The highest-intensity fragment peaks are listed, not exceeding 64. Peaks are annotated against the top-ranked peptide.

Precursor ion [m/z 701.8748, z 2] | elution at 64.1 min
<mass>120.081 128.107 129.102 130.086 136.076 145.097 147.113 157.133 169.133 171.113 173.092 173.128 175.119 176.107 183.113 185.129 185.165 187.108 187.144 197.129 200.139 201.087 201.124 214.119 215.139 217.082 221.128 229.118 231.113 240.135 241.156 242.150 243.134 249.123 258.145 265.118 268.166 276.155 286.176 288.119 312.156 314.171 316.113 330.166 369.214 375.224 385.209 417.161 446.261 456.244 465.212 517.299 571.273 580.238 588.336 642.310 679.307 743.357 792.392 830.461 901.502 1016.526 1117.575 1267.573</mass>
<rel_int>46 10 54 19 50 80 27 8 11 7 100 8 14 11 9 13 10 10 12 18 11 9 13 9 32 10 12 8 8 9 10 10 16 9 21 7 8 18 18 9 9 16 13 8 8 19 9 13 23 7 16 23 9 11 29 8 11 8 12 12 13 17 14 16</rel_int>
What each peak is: {"147.113": "y1 +K", "276.155": "y2 +E", "375.224": "y3 +V", "446.261": "y4 +A", "517.299": "y5 +A", "588.336": "y6 +A", "830.461": "y8 +EI", "901.502": "y9 +A", "1016.526": "y10 +D", "1117.575": "y11 +T", "173.092": "b2 +TA", "286.176": "b3 +L", "129.102": "y1-H2O", "130.086": "y1-NH3", "258.145": "y2-H2O", "268.166": "b3-H2O", "369.214": "b4-H2O", "145.097": "a2", "157.133": "AL-CO internal", "171.113": "AV internal", "185.129": "AL internal", "187.144": "LT-CO internal", "197.129": "LT-H2O internal", "201.087": "AE internal", "201.124": "VE-CO internal", "214.119": "AAA internal", "215.139": "LT internal", "217.082": "TD internal", "229.118": "VE internal", "242.150": "AAV internal", "243.134": "EI internal", "288.119": "TDA internal", "312.156": "LTD-H2O internal", "314.171": "AEI internal", "316.113": "DAE internal", "330.166": "LTD internal", "385.209": "AEIA internal", "417.161": "TDAE internal"}
Best candidate: TALTDAEIAAAVEK (secure, 99%)
Elemental formula: C60H103N15O23 | Precursor error: -0.1 ppm | Share of listed intensity explained: 68% | Bond coverage: 11 of 13 | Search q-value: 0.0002 | From protein: Outer membrane hemin-binding protein A (TDE_2056, Q73L10) | Protein's organism: Treponema denticola

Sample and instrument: The sample is from Treponema denticola ATCC 35405. Conditions of this sample: strain: ATCC 35405. Protease for the digest: trypsin. The mass spectrometer used for acquisition was Q Exactive.